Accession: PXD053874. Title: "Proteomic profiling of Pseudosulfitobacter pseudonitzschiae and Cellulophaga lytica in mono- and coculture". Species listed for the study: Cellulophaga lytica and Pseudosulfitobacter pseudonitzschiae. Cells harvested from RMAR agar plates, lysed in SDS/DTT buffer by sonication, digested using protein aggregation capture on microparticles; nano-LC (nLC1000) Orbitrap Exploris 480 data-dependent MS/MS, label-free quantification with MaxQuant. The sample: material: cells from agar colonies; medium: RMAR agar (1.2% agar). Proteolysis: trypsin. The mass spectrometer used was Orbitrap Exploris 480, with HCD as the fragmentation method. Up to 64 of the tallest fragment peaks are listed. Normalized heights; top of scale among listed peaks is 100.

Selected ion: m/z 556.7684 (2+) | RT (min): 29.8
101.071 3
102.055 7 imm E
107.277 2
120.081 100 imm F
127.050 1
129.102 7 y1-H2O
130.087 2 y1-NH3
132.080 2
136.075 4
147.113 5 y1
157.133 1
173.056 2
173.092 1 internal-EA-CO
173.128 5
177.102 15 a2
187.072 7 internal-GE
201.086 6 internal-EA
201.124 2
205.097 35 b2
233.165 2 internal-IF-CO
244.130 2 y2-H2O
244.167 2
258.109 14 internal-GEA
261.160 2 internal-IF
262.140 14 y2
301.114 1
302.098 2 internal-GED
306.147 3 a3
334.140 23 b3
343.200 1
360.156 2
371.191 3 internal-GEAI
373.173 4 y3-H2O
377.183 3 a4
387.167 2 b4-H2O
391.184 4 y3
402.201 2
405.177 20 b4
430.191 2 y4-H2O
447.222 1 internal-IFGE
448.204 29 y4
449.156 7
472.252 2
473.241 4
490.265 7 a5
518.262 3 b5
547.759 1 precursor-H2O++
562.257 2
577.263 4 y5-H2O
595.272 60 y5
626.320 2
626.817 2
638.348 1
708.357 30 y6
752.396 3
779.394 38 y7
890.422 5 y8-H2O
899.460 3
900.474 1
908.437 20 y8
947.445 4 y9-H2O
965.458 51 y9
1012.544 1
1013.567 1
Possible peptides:
- FGEAIFGEDK (99%)
Chemical formula: C51H73N11O17; Theoretical neutral mass: 1111.5186 Da; Error: +3.3 ppm; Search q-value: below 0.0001; Taxon: Cellulophaga lytica; Precursor neutral mass: 1111.522 Da